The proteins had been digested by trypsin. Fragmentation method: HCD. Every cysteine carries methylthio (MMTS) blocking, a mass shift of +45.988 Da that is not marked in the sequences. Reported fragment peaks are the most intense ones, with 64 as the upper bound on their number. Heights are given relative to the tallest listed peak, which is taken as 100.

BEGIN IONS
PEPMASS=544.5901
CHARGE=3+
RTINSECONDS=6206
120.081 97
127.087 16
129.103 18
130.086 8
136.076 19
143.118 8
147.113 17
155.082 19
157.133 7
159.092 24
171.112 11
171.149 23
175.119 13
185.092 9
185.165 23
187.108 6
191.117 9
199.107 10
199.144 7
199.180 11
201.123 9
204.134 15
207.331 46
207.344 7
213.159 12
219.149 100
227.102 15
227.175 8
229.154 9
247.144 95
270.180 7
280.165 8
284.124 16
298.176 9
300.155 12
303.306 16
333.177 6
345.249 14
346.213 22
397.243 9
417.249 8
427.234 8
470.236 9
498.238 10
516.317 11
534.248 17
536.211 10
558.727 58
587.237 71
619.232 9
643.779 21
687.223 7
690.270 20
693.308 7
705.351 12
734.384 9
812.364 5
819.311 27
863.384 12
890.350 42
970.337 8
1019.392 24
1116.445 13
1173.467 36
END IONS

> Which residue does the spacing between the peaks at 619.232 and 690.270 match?
A residue mass of 71.037, that of alanine (A), matches the observed gap of 71.038.

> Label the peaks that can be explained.
147.113 [y1], 204.134 [y2], 333.177 [y3], 470.236 [y4], 619.232 [y5], 690.270 [y6], 819.311 [y7], 890.350 [y8], 1019.392 [y9], 1116.445 [y10], 558.727 [y10 2+], 1173.467 [y11], 587.237 [y11 2+], 643.779 [y12 2+], 693.308 [y13 2+], 247.144 [b2], 346.213 [b3], 516.317 [b5], 129.103 [y1-H2O], 130.086 [y1-NH3], 187.108 [y2-NH3], 219.149 [a2], 127.087 [internal-GP-CO], 143.118 [internal-LG-CO], 155.082 [internal-GP], 171.112 [internal-LG], 185.165 [internal-VL-CO], 199.107 [internal-PE-CO], 213.159 [internal-VL], 227.102 [internal-PE], 270.180 [internal-VLG], 284.124 [internal-GPE], 417.249 [internal-FVLG], 120.081 [F immonium]

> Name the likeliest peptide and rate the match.
VFVLGPEAEACHEGK - 0.99

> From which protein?
Splicing factor, arginine/serine-rich 19 (Scaf1, Q5U4C3), residues 345 to 359.

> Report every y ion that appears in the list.
y1, y2, y3, y4, y5, y6, y7, y8, y9, y10, y11, y12 and y13.

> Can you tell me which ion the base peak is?
That peak, m/z 219.149, is a2: the first 2 residues (VF), charge 1+, minus CO.

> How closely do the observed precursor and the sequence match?
Theoretical m/z = 544.5901, thus error = +0.1 ppm.